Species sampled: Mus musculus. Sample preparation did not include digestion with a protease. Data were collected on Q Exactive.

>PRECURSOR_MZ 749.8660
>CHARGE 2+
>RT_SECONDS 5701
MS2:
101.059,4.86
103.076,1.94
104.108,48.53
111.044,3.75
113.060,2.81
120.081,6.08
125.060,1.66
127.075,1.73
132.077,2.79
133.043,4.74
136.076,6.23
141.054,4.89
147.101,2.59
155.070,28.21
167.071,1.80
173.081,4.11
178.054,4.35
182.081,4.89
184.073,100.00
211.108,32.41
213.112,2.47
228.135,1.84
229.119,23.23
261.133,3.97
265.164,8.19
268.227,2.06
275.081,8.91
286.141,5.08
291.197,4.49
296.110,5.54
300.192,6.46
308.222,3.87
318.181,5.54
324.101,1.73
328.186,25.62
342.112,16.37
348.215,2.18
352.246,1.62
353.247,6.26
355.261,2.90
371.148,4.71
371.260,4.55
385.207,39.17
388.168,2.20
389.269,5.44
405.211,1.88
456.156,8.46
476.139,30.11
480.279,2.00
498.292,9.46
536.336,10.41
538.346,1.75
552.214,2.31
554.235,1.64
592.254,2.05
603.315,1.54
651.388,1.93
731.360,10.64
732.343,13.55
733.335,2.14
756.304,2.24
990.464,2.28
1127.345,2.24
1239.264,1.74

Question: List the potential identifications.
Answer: (ac)-SVVGIDLGFLNC(cam)Y [near certain]

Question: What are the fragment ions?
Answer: {"immonium F": 120.081, "immonium C(cam)": 133.043, "immonium Y": 136.076, "y1": 182.081, "b2-H2O": 211.108, "b2": 229.119, "int. GID": 286.141, "a3": 300.192, "int. LGF": 318.181, "y2-H2O": 324.101, "b3": 328.186, "y2": 342.112, "b4": 385.207, "int. LNC(cam)": 388.168, "y3": 456.156, "b5-H2O": 480.279, "b5": 498.292, "y4-NH3": 552.214, "y6-NH3": 756.304}

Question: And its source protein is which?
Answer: Heat shock 70 kDa protein 4L (Hspa4l, P48722), residues 2 to 14.

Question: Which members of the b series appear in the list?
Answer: b2, b3, b4 and b5.

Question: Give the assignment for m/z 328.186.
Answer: At m/z 328.186 the ion is b3, which denotes the first 3 residues (SVV), charge 1+.